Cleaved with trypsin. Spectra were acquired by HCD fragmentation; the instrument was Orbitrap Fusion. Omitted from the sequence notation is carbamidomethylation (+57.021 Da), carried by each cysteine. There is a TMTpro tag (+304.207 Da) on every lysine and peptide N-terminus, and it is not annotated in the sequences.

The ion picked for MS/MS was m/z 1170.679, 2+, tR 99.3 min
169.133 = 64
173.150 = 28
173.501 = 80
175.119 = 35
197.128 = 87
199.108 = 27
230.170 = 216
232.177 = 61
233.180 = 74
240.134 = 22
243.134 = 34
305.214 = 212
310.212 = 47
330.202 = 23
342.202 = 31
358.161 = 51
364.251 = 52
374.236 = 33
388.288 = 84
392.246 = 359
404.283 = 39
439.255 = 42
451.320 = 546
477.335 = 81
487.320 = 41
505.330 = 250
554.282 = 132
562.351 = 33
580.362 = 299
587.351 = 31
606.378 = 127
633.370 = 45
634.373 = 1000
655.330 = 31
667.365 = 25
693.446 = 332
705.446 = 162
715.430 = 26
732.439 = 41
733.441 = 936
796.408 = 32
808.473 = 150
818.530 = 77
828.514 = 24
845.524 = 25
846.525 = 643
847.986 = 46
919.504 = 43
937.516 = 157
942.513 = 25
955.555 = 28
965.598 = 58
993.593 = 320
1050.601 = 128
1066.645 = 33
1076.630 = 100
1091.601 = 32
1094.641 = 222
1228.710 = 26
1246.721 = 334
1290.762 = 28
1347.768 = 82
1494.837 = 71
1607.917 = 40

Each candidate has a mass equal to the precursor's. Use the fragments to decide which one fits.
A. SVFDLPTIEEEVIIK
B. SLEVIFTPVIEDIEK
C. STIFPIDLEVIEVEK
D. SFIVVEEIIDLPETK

B, which is SLEVIFTPVIEDIEK. The number of matched b and y ions is 2 for A, 18 for B, 5 for C and 2 for D.

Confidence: 99%
Fragment annotation: y1 451.320, y2 580.362, y3 693.446, y4 808.473, y5 937.516, y6 1050.601, y8 1246.721, y9 1347.768, y10 1494.837, y11 1607.917, b1 392.246, b2 505.330, b3 634.373, b4 733.441, b5 846.525, b6 993.593, b7 1094.641, b9 1290.762, y2-H2O 562.351, y5-H2O 919.504, y8-H2O 1228.710, b2-H2O 487.320, b4-H2O 715.430, b5-H2O 828.514, b7-H2O 1076.630, a1 364.251, a2 477.335, a3 606.378, a4 705.446, a5 818.530, a6 965.598, a7 1066.645, int(PV-CO) 169.133, int(PV) 197.128, int(TP) 199.108, int(LE) 243.134, int(PVI) 310.212, int(LEV) 342.202, int(IED) 358.161, int(PVIE) 439.255, int(PVIED) 554.282, int(PVIEDI) 667.365, tag ion 305.214